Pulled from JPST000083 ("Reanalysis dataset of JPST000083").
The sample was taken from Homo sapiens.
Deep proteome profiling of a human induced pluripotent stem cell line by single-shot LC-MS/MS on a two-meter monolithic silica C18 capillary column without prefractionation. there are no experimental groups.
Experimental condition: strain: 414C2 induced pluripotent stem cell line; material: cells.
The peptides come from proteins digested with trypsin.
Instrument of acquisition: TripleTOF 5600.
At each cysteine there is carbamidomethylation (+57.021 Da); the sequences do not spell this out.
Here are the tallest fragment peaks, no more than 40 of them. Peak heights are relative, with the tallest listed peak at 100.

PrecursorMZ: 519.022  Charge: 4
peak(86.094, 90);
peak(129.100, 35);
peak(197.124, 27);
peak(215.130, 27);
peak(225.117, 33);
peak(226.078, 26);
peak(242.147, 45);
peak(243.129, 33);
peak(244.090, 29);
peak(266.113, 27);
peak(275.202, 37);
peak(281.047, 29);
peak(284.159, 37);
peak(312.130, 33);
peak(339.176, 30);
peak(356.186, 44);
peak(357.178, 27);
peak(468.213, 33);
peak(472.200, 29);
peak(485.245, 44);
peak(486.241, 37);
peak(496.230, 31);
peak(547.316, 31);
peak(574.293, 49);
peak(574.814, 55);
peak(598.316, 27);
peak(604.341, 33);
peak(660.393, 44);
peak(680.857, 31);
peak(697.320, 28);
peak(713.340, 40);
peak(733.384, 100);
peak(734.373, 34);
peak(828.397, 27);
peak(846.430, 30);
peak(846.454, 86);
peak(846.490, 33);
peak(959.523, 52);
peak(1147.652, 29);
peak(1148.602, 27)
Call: LQNELDNVSTLLEEAEKK, 99%
Molecular formula: C88H149N23O34; Calculated mass: 2072.0637 Da; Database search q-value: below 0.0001
Interpreted peaks:
733.384,y6
86.094,immonium L/I
846.454,y7
959.523,y8
242.147,b2
485.245,b4
356.186,b3
713.340,b6
275.202,y2
129.100,y1-H2O
468.213,b4-NH3
604.341,y5
680.857,y12(2+)
244.090,internal-NE
472.200,internal-NELD
598.316,b5
226.078,internal-NE-H2O